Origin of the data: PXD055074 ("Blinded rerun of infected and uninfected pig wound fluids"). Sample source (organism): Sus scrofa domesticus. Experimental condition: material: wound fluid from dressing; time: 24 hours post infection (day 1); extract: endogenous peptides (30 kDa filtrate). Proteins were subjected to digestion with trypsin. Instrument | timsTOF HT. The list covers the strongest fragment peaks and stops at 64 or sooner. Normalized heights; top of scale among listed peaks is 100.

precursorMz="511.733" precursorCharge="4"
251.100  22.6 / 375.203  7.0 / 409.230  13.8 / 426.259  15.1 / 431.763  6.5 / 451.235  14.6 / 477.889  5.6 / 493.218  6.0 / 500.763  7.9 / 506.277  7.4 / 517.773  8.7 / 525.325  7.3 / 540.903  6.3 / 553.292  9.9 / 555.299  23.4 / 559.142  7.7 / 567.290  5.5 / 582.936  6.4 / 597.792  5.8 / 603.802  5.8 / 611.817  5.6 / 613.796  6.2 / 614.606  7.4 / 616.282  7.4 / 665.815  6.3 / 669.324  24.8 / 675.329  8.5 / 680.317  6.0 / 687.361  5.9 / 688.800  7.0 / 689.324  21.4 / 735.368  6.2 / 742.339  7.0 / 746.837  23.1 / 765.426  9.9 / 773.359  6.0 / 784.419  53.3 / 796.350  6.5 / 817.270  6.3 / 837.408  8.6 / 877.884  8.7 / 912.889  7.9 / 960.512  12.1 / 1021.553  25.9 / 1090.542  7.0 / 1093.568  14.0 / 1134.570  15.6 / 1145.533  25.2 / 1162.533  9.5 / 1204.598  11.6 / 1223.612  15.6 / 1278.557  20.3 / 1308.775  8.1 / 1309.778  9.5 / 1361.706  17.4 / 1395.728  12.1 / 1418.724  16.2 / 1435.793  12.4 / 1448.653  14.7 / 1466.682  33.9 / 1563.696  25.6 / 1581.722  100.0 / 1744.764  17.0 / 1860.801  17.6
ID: AIDYDEDEDGRPKVHVDA, 0.90
Chemical formula: C86H130N24O34
Backbone bonds with an ion: 7 of 17
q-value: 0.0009
Measured neutral mass: 2042.903 Da
Specificity: one end was not made by the enzyme
Order not shown by the fragments: A1-D3, D9-R11, P12-A18
Fragment annotation: 611.817 y11^2+, 669.324 y12^2+, 765.426 y7, 1093.568 y10, 1204.598 y11-H2O, 1448.653 y13-H2O, 1466.682 y13, 1563.696 y14-H2O, 1581.722 y14, 1744.764 y15